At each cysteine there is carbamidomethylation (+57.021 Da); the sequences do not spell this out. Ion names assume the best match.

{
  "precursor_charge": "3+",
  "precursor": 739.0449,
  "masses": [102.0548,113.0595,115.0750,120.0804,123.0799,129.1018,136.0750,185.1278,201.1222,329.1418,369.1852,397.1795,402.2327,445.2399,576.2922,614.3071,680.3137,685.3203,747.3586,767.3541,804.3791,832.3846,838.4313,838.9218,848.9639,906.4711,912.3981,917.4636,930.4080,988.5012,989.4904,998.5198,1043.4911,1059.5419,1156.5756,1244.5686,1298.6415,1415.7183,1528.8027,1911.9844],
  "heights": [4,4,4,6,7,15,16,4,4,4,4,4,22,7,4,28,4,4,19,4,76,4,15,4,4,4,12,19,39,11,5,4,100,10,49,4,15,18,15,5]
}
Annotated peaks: 402.2327 = y(4), 576.2922 = y(6), 747.3586 = y(8), 804.3791 = y(9), 917.4636 = y(10), 988.5012 = y(11), 1059.5419 = y(12), 680.3137 = b(5), 930.4080 = b(7), 1043.4911 = b(8), 1156.5756 = b(9), 614.3071 = b(10)++, 1298.6415 = b(11), 129.1018 = y(1)-H2O, 201.1222 = y(2)-NH3, 912.3981 = b(7)-H2O, 185.1278 = int LA, 136.0750 = imm Y
Plausible peptides:
* [+43.0058]-M[+15.9949]RYVASYLLAALGGNSSPSAK [70%]

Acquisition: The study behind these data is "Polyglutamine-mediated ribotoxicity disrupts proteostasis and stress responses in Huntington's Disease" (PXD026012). The study covers Homo sapiens and Mus musculus. The sample: method: HCD, Orbitrap MS/MS peak list (MaxQuant). The protein sample was treated with trypsin for digestion. The peak lists were processed by MaxQuant, which moves fragments of known charge to their 1+ m/z.